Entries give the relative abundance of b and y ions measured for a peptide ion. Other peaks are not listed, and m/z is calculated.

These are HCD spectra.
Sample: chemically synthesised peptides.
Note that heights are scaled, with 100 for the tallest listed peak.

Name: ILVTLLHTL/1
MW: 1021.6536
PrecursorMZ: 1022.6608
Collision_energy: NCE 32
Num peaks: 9
227.175 35 b(2)+
326.244 20 b(3)+
370.208 100 y(3)+
427.292 60 b(4)+
540.376 80 b(5)+
653.460 26 b(6)+
697.424 29 y(6)+
790.519 57 b(7)+
891.566 24 b(8)+

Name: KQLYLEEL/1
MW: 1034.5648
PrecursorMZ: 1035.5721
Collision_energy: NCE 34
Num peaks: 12
132.102 14 y(1)+
257.161 49 b(2)+
261.145 8 y(2)+
370.245 100 b(3)+
390.187 9 y(3)+
503.271 7 y(4)+
533.308 90 b(4)+
646.392 71 b(5)+
666.334 7 y(5)+
775.435 45 b(6)+
779.419 4 y(6)+
904.477 33 b(7)+

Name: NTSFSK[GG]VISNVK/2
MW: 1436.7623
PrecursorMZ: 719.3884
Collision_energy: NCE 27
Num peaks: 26
147.113 24 y(1)+
216.098 76 b(2)+
246.181 12 y(2)+
303.130 9 b(3)+
360.224 17 y(3)+
447.256 90 y(4)+
450.198 3 b(4)+
451.277 4 y(7)++
494.793 15 y(8)++
537.230 6 b(5)+
560.340 57 y(5)+
568.327 20 y(9)++
611.843 63 y(10)++
646.336 2 b(11)++
659.409 54 y(6)+
662.367 74 y(11)++
779.368 8 b(6)+
878.437 17 b(7)+
901.547 31 y(7)+
988.579 100 y(8)+
991.521 21 b(8)+
1078.553 5 b(9)+
1135.647 64 y(9)+
1192.596 5 b(10)+
1222.679 80 y(10)+
1291.664 6 b(11)+

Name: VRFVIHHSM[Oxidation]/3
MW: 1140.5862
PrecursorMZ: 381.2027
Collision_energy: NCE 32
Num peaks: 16
166.053 19 y(1)+
202.126 2 b(3)++
253.085 14 y(2)+
256.177 44 b(2)+
264.105 4 y(4)++
320.647 2 y(5)++
376.732 5 b(6)++
390.144 29 y(3)+
403.245 71 b(3)+
445.261 8 b(7)++
488.777 12 b(8)++
502.314 100 b(4)+
527.203 28 y(4)+
615.398 34 b(5)+
640.287 6 y(5)+
752.457 94 b(6)+

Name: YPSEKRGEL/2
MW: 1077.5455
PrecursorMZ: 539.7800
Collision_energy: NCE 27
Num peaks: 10
261.123 8 b(2)+
348.155 1 b(3)+
409.722 16 y(7)++
458.248 100 y(8)++
474.233 9 b(8)++
477.198 3 b(4)+
602.362 8 y(5)+
731.405 4 y(6)+
818.437 28 y(7)+
915.489 10 y(8)+

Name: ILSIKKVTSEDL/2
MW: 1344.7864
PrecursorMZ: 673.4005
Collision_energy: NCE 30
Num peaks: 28
132.102 12 y(1)+
227.175 65 b(2)+
247.129 30 y(2)+
314.207 28 b(3)+
376.171 6 y(3)+
427.292 2 b(4)+
442.302 2 b(8)++
460.258 5 y(8)++
463.203 5 y(4)+
516.800 5 y(9)++
550.340 9 b(10)++
555.386 3 b(5)+
560.316 81 y(10)++
564.251 5 y(5)+
607.853 100 b(11)++
616.858 95 y(11)++
663.320 3 y(6)+
683.481 7 b(6)+
782.550 15 b(7)+
791.415 22 y(7)+
883.598 7 b(8)+
919.509 34 y(8)+
970.630 3 b(9)+
1032.594 12 y(9)+
1099.672 7 b(10)+
1119.626 67 y(10)+
1214.699 3 b(11)+
1232.710 6 y(11)+

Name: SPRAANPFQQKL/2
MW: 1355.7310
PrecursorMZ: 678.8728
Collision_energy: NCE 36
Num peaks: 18
132.102 3 y(1)+
185.092 2 b(2)+
260.197 22 y(2)+
299.159 8 b(6)++
341.193 5 b(3)+
347.685 25 b(7)++
388.255 3 y(3)+
412.230 3 b(4)+
421.219 5 b(8)++
483.267 10 b(5)+
485.249 3 b(9)++
549.278 2 b(10)++
597.310 100 b(6)+
694.363 7 b(7)+
760.435 7 y(6)+
841.432 47 b(8)+
969.490 53 b(9)+
1097.549 25 b(10)+

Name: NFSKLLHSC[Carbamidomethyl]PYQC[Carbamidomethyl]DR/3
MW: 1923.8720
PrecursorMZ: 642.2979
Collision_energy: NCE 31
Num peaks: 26
175.119 29 y(1)+
262.119 16 b(2)+
349.151 7 b(3)+
419.679 30 y(6)++
420.740 10 b(7)++
450.177 9 y(3)+
464.256 10 b(8)++
499.695 4 y(7)++
544.271 11 b(9)++
578.235 19 y(4)+
611.740 16 y(9)++
668.282 10 y(10)++
703.414 6 b(6)+
724.824 15 y(11)++
741.298 16 y(5)+
788.872 19 y(12)++
832.388 63 y(13)++
838.351 100 y(6)+
840.473 7 b(7)+
905.922 5 y(14)++
927.505 9 b(8)+
998.382 19 y(7)+
1085.414 32 y(8)+
1087.535 4 b(9)+
1222.473 11 y(9)+
1335.557 5 y(10)+

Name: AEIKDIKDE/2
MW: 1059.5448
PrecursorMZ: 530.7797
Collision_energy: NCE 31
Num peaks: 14
148.060 17 y(1)+
201.087 100 b(2)+
263.087 55 y(2)+
314.171 11 b(3)+
374.198 22 y(6)++
391.182 49 y(3)+
430.740 60 y(7)++
457.253 44 b(8)++
504.266 33 y(4)+
557.293 59 b(5)+
619.293 58 y(5)+
670.377 30 b(6)+
747.388 95 y(6)+
860.472 46 y(7)+

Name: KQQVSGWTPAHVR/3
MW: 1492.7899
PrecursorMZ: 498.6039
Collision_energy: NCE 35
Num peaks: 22
175.119 11 y(1)+
206.127 6 y(3)++
241.645 3 y(4)++
257.161 2 b(2)+
274.187 4 y(2)+
290.172 34 y(5)++
340.696 5 y(6)++
385.219 3 b(3)+
407.714 1 b(7)++
411.246 13 y(3)+
482.283 17 y(4)+
484.288 4 b(4)+
571.320 3 b(5)+
579.336 100 y(5)+
628.341 12 b(6)+
680.384 11 y(6)+
683.355 2 y(12)++
814.421 9 b(7)+
866.463 2 y(7)+
915.468 3 b(8)+
923.485 2 y(8)+
1010.517 3 y(9)+

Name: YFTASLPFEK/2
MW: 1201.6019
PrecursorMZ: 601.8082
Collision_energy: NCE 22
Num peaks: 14
147.113 3 y(1)+
276.155 2 y(2)+
311.139 71 b(2)+
412.187 18 b(3)+
446.742 6 y(8)++
483.224 4 b(4)+
520.277 31 y(4)+
570.256 2 b(5)+
633.361 9 y(5)+
683.340 2 b(6)+
720.393 28 y(6)+
791.430 25 y(7)+
892.477 100 y(8)+
1039.546 7 y(9)+

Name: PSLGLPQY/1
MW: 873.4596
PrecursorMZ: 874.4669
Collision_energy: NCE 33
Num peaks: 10
185.092 7 b(2)+
298.176 5 b(3)+
310.140 8 y(2)+
355.198 34 b(4)+
407.193 100 y(3)+
468.282 15 b(5)+
520.277 4 y(4)+
565.334 3 b(6)+
690.382 1 y(6)+
693.393 2 b(7)+

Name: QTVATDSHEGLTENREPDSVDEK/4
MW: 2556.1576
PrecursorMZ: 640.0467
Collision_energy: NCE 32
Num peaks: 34
147.113 28 y(1)+
230.114 11 b(2)+
276.155 66 y(2)+
329.182 3 b(3)+
391.182 14 y(3)+
395.185 3 y(7)++
577.283 19 y(5)+
590.275 2 b(16)+++
594.778 25 y(10)++
618.954 22 y(16)+++
620.794 3 b(12)++
647.964 46 y(17)+++
659.299 8 y(11)++
685.315 14 b(13)++
686.307 33 y(18)+++
709.823 22 y(12)++
719.989 49 y(19)+++
742.337 9 b(14)++
743.668 100 y(20)+++
766.365 4 y(13)++
776.691 30 y(21)+++
789.362 12 y(7)+
794.876 61 y(14)++
804.358 3 b(22)+++
810.374 8 y(22)+++
820.387 3 b(15)++
859.397 47 y(15)++
918.405 2 y(8)+
927.927 10 y(16)++
969.427 4 b(9)+
971.443 9 y(17)++
1028.956 10 y(18)++
1079.480 6 y(19)++
1141.512 4 b(21)++

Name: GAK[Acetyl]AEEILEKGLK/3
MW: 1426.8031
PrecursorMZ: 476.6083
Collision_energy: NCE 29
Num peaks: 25
129.066 25 b(2)+
147.113 15 y(1)+
223.160 2 y(4)++
260.197 3 y(2)+
287.682 2 y(5)++
299.171 51 b(3)+
317.218 15 y(3)+
344.224 10 y(6)++
370.208 8 b(4)+
371.193 8 b(7)++
400.766 13 y(7)++
445.313 19 y(4)+
465.287 11 y(8)++
499.251 6 b(5)+
529.808 19 y(9)++
565.327 100 y(10)++
574.356 34 y(5)+
628.294 13 b(6)+
650.380 65 y(11)++
687.440 52 y(6)+
741.378 5 b(7)+
800.524 18 y(7)+
929.567 17 y(8)+
1058.609 10 y(9)+
1129.646 4 y(10)+